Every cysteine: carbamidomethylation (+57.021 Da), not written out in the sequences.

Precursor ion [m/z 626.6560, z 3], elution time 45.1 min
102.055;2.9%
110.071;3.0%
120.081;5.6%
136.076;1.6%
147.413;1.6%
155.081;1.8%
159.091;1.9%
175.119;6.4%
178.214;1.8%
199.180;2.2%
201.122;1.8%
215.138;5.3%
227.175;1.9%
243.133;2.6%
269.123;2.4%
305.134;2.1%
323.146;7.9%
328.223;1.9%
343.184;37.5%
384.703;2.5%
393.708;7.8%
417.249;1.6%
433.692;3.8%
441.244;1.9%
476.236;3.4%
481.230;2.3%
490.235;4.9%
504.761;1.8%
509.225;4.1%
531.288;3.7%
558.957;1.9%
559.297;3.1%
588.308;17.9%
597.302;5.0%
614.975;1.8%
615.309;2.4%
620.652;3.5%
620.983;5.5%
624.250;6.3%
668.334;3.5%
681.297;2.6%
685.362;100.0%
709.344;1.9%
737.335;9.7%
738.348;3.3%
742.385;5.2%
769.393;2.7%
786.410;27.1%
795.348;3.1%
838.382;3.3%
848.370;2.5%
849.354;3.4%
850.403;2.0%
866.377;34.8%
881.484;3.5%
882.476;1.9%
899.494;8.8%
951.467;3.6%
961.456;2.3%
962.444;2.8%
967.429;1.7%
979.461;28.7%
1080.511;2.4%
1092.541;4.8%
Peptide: ANHWDLELLTPGNLER
Est. probability: 99%
Alternative assignments: none in contention
PTMs: none
Elemental formula: C83H128N24O26
Calculated monoisotopic mass: 1876.9432 Da
Precursor mass error: +1.6 ppm
Share of listed intensity explained: 90%
Bond coverage: 12 of 15
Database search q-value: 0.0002
Residues the ladder does not order: A1-H3, L14-E15
Fragment ions: 685.362 -> y6, 343.184 -> y6^2, 866.377 -> b7, 979.461 -> b8, 786.410 -> y7, 588.308 -> y5, 737.335 -> b6, 899.494 -> y8, 323.146 -> b3, 393.708 -> y7^2, 175.119 -> y1, 624.250 -> b5, 620.983 -> precursor-17^3, 215.138 -> int LT, 597.302 -> b10^2, 490.235 -> b8^2, 1092.541 -> b9, 509.225 -> b4, 433.692 -> b7^2, 531.288 -> y4, 951.467 -> a8, 881.484 -> y8-18, 620.652 -> precursor-18^3, 668.334 -> y6-17, 849.354 -> b7-17, 838.382 -> a7, 738.348 -> b6 13C, 110.071 -> immonium H, 102.055 -> immonium E, 962.444 -> b8-17, 243.133 -> int LE, 384.703 -> y7-18^2, 848.370 -> b7-18, 269.123 -> int PGN, 481.230 -> b8-18^2, 961.456 -> b8-18, 199.180 -> int LL-28, 305.134 -> b3-18, 441.244 -> y8-18^2, 328.223 -> int LLT, 709.344 -> a6, 159.091 -> immonium W, 882.476 -> y8-18 13C, 227.175 -> int LL, 155.081 -> int PG, 417.249 -> y3

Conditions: Experimental condition: run type: standard; material: synthetic tryptic peptide pool. Fragment spectra were generated by HCD and measured on Orbitrap Fusion ETD. These are synthetic peptides, not a digest.